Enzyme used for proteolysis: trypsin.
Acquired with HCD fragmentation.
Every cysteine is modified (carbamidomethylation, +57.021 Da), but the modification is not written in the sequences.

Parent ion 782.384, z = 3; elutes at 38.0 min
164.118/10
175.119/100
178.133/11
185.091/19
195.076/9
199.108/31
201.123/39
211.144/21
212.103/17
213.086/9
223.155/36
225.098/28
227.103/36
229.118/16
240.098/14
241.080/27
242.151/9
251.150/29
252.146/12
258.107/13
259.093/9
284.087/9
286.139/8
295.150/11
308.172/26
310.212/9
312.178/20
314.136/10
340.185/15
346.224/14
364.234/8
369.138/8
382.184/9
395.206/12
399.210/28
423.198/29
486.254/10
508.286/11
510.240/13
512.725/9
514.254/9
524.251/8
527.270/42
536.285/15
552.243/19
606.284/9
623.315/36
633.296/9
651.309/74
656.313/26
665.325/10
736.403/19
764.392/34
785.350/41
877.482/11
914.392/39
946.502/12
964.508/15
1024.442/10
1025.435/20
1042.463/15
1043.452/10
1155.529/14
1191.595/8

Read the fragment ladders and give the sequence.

Given a precursor m/z of 782.384 and a charge of 3+, the neutral mass equals 2344.130 Da.

With water plus a proton (19.018) as the starting point, the y ladder from the C-terminus reads:
y1 175.119: +156.101 = R
y2 312.178: +137.059 = H
y3 399.210: +87.032 = S
y4 527.270: +128.060 = Q
y5 656.313: +129.043 = E
y6 785.350: +129.037 = E
y7 914.392: +129.042 = E
y8 1042.463: +128.071 = Q
y9 1155.529: +113.066 = L/I
Interval from the last y ion to the full peptide (MH+): 1189.61 = a gap of unknown composition

b series, read from the N-terminus, beginning at a proton (1.007):
b2 229.118: +228.111 = a gap that could be D + L/I, or E + V, or M + P
b? 514.254: +285.136 = a gap that could be E + R, or V + W
b? 651.309: +137.055 = H
b? 764.392: +113.083 = L/I
b? 877.482: +113.090 = L/I
b? 964.508: +87.026 = S

Given the precursor mass, the b ion at 964.508 and the y ion at 1155.529 break bonds that are 226.11 apart: a gap that could be E + P

Partial sequence: [228.111 Da][285.136 Da]HLLS[226.11 Da]LQEEEQSHR. Mass does not tell L from I, so L stands for either.

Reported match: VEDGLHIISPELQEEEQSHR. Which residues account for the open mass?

VE accounts for the 228.111 gap (calc. 228.111).
DGL accounts for the 285.136 gap (calc. 285.132).
PE accounts for the 226.11 gap (calc. 226.095).
The peptide's calculated mass is 2344.130 Da.

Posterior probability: 99%
Peaks accounted for: y1 175.119; int SP 185.091; int PE-CO 199.108; a2 201.123; int LH-CO 223.155; int SH 225.098; int PE 227.103; b2 229.118; int QE-H2O 240.098; int EE-H2O 241.080; int LQ 242.151; int LH 251.150; int QE 258.107; int EE 259.093; int DGL 286.139; y2-NH3 295.150; int GLH 308.172; y2 312.178; int SPE 314.136; int PEL 340.185; int LHI 364.234; y3-NH3 382.184; y3 399.210; int DGLH 423.198; a5 486.254; y4-NH3 510.240; y8-H2O++ 512.725; b5 514.254; y4 527.270; a6 623.315; b6-H2O 633.296; b6 651.309; y5 656.313; a7 736.403; b7 764.392; y6 785.350; b8 877.482; y7 914.392; b9-H2O 946.502; b9 964.508; y8-H2O 1024.442; y8-NH3 1025.435; y8 1042.463; y9 1155.529